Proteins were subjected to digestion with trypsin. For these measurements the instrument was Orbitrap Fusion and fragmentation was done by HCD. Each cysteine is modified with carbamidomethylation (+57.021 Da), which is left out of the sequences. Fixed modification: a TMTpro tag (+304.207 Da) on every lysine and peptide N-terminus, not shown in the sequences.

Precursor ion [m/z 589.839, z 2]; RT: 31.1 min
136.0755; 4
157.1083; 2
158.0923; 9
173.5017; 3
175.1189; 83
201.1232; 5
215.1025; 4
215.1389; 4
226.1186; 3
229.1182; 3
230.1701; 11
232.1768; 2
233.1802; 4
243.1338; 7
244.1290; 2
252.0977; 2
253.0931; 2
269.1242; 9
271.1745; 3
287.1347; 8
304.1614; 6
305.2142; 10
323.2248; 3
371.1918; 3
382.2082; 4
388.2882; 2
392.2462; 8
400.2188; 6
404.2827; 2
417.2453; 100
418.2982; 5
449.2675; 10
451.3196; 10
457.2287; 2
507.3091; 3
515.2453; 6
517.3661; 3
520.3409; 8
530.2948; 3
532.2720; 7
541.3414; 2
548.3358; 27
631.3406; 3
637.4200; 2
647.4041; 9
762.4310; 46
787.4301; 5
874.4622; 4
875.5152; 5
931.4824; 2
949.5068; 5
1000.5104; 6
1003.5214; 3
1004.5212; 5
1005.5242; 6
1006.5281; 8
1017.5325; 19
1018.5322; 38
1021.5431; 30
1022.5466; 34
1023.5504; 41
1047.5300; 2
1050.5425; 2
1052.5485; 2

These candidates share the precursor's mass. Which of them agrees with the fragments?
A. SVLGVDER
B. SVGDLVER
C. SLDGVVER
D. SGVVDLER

D
b and y ions with a match: 5 for A, 7 for B, 5 for C and 12 for D.

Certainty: 99%
Explained peaks: y1-H2O at 157.1083, y1-NH3 at 158.0923, y1 at 175.1189, internal DL-CO at 201.1232, internal VD at 215.1025, internal LE-CO at 215.1389, internal DL at 229.1182, internal LE at 243.1338, y2-NH3 at 287.1347, y2 at 304.1614, whole tag at 305.2142, internal GVVD at 371.1918, b1 at 392.2462, y3-NH3 at 400.2188, y3 at 417.2453, b2 at 449.2675, internal VDLE at 457.2287, y4-NH3 at 515.2453, a3 at 520.3409, y4 at 532.2720, b3 at 548.3358, y5 at 631.3406, b4 at 647.4041, b5 at 762.4310, y7 at 787.4301, b6 at 875.5152